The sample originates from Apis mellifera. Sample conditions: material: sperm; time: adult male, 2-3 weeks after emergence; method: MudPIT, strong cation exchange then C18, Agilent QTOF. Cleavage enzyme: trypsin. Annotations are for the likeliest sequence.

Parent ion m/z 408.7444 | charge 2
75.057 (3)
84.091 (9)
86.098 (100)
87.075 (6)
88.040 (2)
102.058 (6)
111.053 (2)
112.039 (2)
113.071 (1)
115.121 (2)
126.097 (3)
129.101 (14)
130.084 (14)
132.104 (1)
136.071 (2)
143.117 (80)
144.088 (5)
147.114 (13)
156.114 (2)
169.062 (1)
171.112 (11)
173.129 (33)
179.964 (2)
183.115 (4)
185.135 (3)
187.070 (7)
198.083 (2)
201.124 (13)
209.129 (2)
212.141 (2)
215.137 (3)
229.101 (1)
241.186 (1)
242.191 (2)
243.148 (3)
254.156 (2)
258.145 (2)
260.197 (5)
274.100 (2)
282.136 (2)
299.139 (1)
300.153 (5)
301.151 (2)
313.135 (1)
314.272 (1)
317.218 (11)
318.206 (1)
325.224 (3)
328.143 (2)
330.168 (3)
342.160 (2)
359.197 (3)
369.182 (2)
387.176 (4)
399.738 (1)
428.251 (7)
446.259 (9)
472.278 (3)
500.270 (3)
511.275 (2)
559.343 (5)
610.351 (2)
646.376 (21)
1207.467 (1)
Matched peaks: {"y1": 147.114, "y2": 260.197, "y3": 317.218, "y4": 446.259, "y5": 559.343, "y6": 646.376, "b2": 171.112, "b3": 258.145, "b5": 500.270, "y1-H2O": 129.101, "y1-NH3": 130.084, "y2-H2O": 242.191, "y4-H2O": 428.251, "a2": 143.117, "a5": 472.278, "p-H2O 2+": 399.738, "internal EG-H2O": 169.062, "internal LS-CO": 173.129, "internal LS-H2O": 183.115, "internal EG": 187.070, "internal LS": 201.124, "internal LEG": 300.153, "internal SLE": 330.168, "immonium L/I": 86.098, "immonium E": 102.058, "internal LEG M+1": 301.151}
Putative peptide: GLSLEGIK (99%)
Formula: C36H65N9O12 | Monoisotopic mass: 815.4753 Da | Precursor error: -1.2 ppm | Matched intensity: 81% | Backbone bonds with an ion: 6 of 7 | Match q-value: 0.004 | Species: Apis mellifera | Observed mass: 815.474 Da | Stretches of unproven order: G1-L2